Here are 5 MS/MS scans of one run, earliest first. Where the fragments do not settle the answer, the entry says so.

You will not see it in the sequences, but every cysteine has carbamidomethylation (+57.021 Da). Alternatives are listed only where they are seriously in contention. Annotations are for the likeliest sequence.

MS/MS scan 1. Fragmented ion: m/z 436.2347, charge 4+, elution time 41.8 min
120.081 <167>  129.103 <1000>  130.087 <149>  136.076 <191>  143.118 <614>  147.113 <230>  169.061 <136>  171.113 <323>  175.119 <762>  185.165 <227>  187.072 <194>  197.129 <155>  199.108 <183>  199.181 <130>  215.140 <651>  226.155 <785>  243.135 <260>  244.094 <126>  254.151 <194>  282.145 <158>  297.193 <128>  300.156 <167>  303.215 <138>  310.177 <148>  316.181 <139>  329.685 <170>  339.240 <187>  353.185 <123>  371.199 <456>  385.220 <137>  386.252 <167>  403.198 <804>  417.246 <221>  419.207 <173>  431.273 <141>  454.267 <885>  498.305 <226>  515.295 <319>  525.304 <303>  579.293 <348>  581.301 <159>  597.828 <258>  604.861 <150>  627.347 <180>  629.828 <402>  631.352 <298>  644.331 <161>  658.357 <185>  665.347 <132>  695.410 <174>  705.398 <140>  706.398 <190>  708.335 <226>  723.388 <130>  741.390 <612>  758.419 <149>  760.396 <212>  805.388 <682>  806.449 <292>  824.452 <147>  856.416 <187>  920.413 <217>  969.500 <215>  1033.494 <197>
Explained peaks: 175.119 y1+ +R, 303.215 y2+ +K, 579.293 y4+ +EM[Oxidation], 708.335 y5+ +E, 805.388 y6+ +P, 403.198 y6++, 920.413 y7+ +D, 1033.494 y8+ +L, 581.301 y9++ +K, 629.828 y10++ +P, 665.347 y11++ +A, 243.135 b2+ +IE, 300.156 b3+ +G, 386.252 y3-CH4SO+, 515.295 y4-CH4SO+, 371.199 y6-CH4SO++, 856.416 y7-CH4SO+, 969.500 y8-CH4SO+, 597.828 y10-CH4SO++, 741.390 y13-H2O++, 282.145 b3-H2O+, 215.140 a2+, 297.193 internal-APK, 339.240 internal-PKL, 454.267 internal-PKLD
Match: IEGLAPKLDPEEM[Oxidation]KR [very strong, 99%]
Elemental formula: C75H128N20O25S | Theoretical neutral mass: 1740.9080 Da | Error: +1.0 ppm | Precursor neutral mass: 1740.910 Da

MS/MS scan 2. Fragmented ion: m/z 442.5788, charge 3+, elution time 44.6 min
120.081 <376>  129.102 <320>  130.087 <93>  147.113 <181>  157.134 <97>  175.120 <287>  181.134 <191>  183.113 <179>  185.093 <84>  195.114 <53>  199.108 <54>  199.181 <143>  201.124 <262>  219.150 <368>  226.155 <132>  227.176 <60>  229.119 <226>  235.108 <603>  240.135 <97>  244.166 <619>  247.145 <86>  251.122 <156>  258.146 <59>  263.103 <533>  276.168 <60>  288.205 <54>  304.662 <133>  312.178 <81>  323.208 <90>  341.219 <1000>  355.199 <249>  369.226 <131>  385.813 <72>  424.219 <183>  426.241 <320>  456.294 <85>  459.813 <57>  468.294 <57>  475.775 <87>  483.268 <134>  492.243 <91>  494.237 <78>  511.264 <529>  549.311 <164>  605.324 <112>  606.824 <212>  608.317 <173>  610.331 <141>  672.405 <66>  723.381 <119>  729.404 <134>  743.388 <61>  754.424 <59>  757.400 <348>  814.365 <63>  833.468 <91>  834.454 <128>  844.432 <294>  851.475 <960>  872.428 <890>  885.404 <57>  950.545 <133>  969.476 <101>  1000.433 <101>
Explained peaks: 147.113 y1+ +K, 244.166 y2+ +P, 341.219 y3+ +P, 754.424 y6+ +RQE, 851.475 y7+ +P, 426.241 y7++, 950.545 y8+ +V, 475.775 y8++, 549.311 y9++ +F, 606.824 y10++ +D, 229.119 b2+ +ID, 129.102 y1-H2O+, 130.087 y1-NH3+, 226.155 y2-H2O+, 323.208 y3-H2O+, 833.468 y7-H2O+, 834.454 y7-NH3+, 201.124 a2+, 511.264 internal-PRQE, 608.317 internal-PRQEP, 120.081 imm. F
Match: IDFVPRQEPPK [very strong, 99%]
Elemental formula: C61H96N16O17 | Theoretical neutral mass: 1324.7139 Da | Error: +0.5 ppm | Precursor neutral mass: 1324.715 Da

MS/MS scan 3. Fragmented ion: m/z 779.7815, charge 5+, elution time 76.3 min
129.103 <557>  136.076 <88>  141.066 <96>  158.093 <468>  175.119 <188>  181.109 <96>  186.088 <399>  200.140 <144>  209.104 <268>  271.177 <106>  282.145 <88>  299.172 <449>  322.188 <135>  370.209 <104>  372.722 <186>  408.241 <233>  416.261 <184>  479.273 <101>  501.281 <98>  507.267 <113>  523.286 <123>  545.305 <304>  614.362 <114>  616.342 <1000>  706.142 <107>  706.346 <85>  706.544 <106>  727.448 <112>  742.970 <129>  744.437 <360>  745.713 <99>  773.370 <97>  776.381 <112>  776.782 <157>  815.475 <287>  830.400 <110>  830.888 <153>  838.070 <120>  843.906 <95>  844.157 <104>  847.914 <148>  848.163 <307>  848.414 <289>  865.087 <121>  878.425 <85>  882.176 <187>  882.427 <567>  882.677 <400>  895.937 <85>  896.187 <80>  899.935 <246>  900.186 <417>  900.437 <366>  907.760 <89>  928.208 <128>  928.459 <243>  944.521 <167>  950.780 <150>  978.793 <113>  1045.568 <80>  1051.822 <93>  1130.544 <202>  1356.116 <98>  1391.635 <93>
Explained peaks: 175.119 y1+ +R, 416.261 y3+ +LQ, 545.305 y4+ +E, 616.342 y5+ +A, 744.437 y6+ +K, 372.722 y6++, 815.475 y7+ +A, 408.241 y7++, 944.521 y8+ +E, 1045.568 y9+ +T, 523.286 y9++, 745.713 y18+++, 186.088 b2+ +NA, 299.172 b3+ +L, 370.209 b4+ +A, 507.267 b5+ +H, 773.370 b14++, 830.888 b15++ +D, 907.760 b23+++, 950.780 b24+++ +E, 282.145 b3-NH3+, 878.425 b16-H2O++, 158.093 a2+, 271.177 a3+, 479.273 a5+, 776.381 precursor-NH3^5, 181.109 internal-AH-CO, 200.140 internal-AK, 209.104 internal-AH, 322.188 internal-LAH, 136.076 imm. Y
Match: NALAHALQSARHDCDLLREQYEEETEAKAELQR [strong, 90%]
Elemental formula: C162H260N52O58S | Theoretical neutral mass: 3893.8715 Da | Error: -0.1 ppm | Precursor neutral mass: 3893.871 Da

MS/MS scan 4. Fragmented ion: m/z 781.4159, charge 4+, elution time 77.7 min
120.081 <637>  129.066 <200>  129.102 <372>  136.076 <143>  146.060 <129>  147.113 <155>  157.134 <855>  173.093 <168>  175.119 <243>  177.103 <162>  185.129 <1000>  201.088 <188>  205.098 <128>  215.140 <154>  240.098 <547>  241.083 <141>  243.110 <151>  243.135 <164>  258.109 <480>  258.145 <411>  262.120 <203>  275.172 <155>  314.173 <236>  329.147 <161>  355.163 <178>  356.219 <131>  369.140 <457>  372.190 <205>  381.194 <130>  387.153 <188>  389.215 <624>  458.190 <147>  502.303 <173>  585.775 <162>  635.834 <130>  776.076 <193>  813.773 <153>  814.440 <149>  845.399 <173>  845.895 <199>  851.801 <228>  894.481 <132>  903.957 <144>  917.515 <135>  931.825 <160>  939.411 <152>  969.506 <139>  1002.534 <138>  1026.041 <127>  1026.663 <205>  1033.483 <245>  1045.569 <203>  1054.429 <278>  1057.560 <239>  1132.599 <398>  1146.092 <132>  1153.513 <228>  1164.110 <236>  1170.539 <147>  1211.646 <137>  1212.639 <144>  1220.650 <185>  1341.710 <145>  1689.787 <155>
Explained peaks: 147.113 y1+ +K, 275.172 y2+ +Q, 389.215 y3+ +N, 502.303 y4+ +I, 917.515 y8+, 1045.569 y9+ +Q, 1132.599 y10+ +S, 185.129 b2+ +LA, 314.173 b3+ +E, 129.102 y1-H2O+, 258.145 y2-NH3+, 372.190 y3-NH3+, 157.134 a2+, 329.147 internal-AEQ, 356.219 internal-ELI, 369.140 internal-EQE-H2O, 387.153 internal-EQE, 458.190 internal-AEQE
Match: LAEQELIETSERVQLLHSQNTSLINQK picked at isotope +1 [weak, 45%] or LAEQELIETSERVQ[Deamidated]LLHSQNTSLINQK [very weak, 25%] or LAEQ[Deamidated]ELIETSERVQLLHSQNTSLINQK [very weak, 20%]
Precursor neutral mass: 3121.634 Da (M+1 peak)

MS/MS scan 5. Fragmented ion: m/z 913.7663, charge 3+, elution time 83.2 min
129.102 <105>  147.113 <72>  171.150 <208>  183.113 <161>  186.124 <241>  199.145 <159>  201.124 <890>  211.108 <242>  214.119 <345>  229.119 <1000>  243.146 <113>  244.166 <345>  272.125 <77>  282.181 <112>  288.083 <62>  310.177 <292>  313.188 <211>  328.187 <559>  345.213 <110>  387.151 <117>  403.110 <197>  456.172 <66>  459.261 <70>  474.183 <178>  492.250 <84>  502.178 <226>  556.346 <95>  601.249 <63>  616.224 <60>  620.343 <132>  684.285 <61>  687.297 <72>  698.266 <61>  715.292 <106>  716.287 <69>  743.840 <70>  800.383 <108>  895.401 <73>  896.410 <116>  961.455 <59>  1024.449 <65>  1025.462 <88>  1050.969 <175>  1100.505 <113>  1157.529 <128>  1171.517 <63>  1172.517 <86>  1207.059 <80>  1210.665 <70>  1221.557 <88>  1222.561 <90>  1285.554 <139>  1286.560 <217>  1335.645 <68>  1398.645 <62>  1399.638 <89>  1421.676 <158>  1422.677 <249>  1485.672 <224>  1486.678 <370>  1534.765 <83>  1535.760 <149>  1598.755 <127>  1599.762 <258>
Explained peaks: 147.113 y1+ +K, 244.166 y2+ +P, 345.213 y3+ +T, 492.250 y4+ +M[Oxidation], 620.343 y5+ +K, 895.401 y7+ +CD, 1024.449 y8+ +E, 1171.517 y9+ +F, 1285.554 y10+ +N, 1398.645 y11+ +L, 1485.672 y12+ +S, 1598.755 y13+ +I, 229.119 b2+ +EV, 328.187 b3+ +V, 129.102 y1-H2O+, 556.346 y5-CH4SO+, 1221.557 y10-CH4SO+, 1421.676 y12-CH4SO+, 1534.765 y13-CH4SO+, 211.108 b2-H2O+, 310.177 b3-H2O+, 201.124 a2+, 171.150 internal-VV-CO, 186.124 internal-VN-CO, 199.145 internal-VV, 214.119 internal-VN, 272.125 internal-DGV, 288.083 internal-DDG, 313.188 internal-VVN, 387.151 internal-DDGV, 403.110 internal-DDDG, 1172.517 y9+ isotope, 1222.561 y10-CH4SO+ isotope, 1286.560 y10+ isotope, 1399.638 y11+ isotope, 1422.677 y12-CH4SO+ isotope, 1486.678 y12+ isotope, 1535.760 y13-CH4SO+ isotope
Match: EVVVNVDDDGVISLNFECDKM[Oxidation]TPK [very strong, 99%]
Elemental formula: C116H187N29O43S2 | Theoretical neutral mass: 2738.2779 Da | Error: -0.3 ppm | Precursor neutral mass: 2738.277 Da

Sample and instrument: Species sampled: Homo sapiens. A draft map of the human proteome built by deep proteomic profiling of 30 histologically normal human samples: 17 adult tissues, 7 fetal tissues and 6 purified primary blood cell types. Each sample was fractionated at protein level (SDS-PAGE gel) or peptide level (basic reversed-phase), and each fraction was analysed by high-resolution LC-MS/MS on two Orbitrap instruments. Recorded for this sample: clinical group: histologically normal; time: fetal; material: heart; extract: basic reversed-phase peptide fractionation; method: basic reversed-phase fractionation, LTQ Orbitrap Elite; fraction: 02. Proteolytic enzyme: trypsin. Spectra were acquired by HCD fragmentation.